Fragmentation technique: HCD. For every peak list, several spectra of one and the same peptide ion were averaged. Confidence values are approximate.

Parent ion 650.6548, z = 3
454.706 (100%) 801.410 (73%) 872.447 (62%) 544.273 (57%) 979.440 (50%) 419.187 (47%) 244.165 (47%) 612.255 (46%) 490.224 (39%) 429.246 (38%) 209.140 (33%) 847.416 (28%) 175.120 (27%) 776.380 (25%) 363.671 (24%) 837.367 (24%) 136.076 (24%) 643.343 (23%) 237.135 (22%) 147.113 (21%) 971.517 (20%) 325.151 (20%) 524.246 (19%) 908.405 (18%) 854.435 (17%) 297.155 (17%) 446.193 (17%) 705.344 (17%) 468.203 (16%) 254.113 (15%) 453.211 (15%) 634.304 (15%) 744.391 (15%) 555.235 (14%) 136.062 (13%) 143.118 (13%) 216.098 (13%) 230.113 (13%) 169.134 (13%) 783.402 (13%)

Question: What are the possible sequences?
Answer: HAQMSGPQAAVAGTVN(deam)GQPK
Chance of being right: 99%

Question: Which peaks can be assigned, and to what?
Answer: y1 at 147.113; AGT internal at 230.113; y2 at 244.165; PQA internal at 297.155; b8++ at 419.187; y4 at 429.246; b9-NH3++ at 446.193; b9++ at 454.706; b4 at 468.203; b10++ at 490.224; y5 at 544.273; b5 at 555.235; b6 at 612.255; y6 at 643.343; y7 at 744.391; y8-H2O at 783.402; y8 at 801.410; b8 at 837.367; y9-H2O at 854.435; y9 at 872.447; b9 at 908.405; y10 at 971.517; b10 at 979.440

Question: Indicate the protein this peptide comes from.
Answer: UPF0306 protein YhbP (yhbP, P67762), residues 53 to 72.